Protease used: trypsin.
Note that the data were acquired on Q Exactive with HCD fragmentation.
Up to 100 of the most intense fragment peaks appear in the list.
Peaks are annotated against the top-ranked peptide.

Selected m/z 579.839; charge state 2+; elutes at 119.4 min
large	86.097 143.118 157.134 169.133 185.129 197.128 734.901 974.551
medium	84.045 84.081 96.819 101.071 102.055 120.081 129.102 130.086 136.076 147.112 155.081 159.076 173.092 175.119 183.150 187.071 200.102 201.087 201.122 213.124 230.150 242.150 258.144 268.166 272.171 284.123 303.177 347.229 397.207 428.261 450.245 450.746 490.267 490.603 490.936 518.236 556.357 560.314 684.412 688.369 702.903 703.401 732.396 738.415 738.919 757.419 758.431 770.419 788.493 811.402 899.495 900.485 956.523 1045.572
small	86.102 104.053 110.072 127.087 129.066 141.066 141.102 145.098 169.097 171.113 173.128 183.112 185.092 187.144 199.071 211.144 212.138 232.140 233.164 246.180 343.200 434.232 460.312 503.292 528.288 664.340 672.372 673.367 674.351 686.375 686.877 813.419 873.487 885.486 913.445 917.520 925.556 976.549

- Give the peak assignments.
  y1 +K: 147.112
y2 +V: 246.180
y3 +T: 347.229
y4 +L: 460.312
y7 +TNL: 788.493
y8 +E: 917.520
y9 +G: 974.551
y10 +A: 1045.572
b2 +LA: 185.129
b3 +G: 242.150
y1-H2O: 129.102
y1-NH3: 130.086
a2: 157.134
E-H2O immonium: 84.045
K-NH3 immonium: 84.081
L/I immonium: 86.097
E immonium: 102.055

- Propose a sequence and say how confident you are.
  LAGETNLLTVK (very high, 99%)

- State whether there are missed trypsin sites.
  Zero missed sites.

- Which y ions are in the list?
  y1, y2, y3, y4, y7, y8, y9 and y10.

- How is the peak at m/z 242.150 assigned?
  The signal at m/z 242.150 corresponds to b3, namely the first 3 residues (LAG), charge 1+.

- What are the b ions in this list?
  b2 and b3.